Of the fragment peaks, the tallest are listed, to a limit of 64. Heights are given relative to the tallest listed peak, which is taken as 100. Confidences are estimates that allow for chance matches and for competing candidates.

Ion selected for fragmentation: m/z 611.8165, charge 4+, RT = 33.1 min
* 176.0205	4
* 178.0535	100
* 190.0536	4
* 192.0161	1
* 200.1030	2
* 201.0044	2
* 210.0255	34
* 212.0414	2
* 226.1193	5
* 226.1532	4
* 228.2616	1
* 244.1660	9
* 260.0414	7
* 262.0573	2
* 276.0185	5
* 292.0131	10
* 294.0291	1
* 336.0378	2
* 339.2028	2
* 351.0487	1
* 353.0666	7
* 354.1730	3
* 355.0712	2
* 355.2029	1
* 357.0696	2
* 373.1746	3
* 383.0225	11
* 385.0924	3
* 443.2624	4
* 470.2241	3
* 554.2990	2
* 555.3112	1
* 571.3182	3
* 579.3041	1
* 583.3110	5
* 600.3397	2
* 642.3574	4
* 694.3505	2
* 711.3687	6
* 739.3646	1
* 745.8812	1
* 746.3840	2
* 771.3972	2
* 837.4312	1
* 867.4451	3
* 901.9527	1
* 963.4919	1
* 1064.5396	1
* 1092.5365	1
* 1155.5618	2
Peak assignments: {"244.1660": "y2", "443.2624": "y4", "571.3182": "y5", "642.3574": "y6", "771.3972": "y7", "1155.5618": "y11", "867.4451": "y16++", "373.1746": "b3", "470.2241": "b4", "583.3110": "b5", "711.3687": "b6", "1064.5396": "b9", "837.4312": "b15++", "901.9527": "b16++", "226.1532": "y2-H2O", "355.2029": "y3-NH3", "554.2990": "y5-NH3", "745.8812": "y14-H2O++", "746.3840": "y14-NH3++", "226.1193": "b2-H2O", "1092.5365": "b20-NH3++", "555.3112": "a5", "339.2028": "internal PLQ"}
Peptide candidates:
* KDEPLQPQQPKPASEEAQAQPK	0.99
Modified residues: none
Molecular formula: C105H170N30O37
Monoisotopic mass: 2443.2343 Da
Bond coverage: 11 of 21
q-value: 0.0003
Order not fixed by the main ion series: K1-E3, P7-Q9, P10-K11, P12-E15, A19-Q20, P21-K22

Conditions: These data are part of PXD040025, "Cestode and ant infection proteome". This sample is of Temnothorax nylanderi origin. Protease used: trypsin. MS/MS on Q Exactive HF, fragmentation by HCD.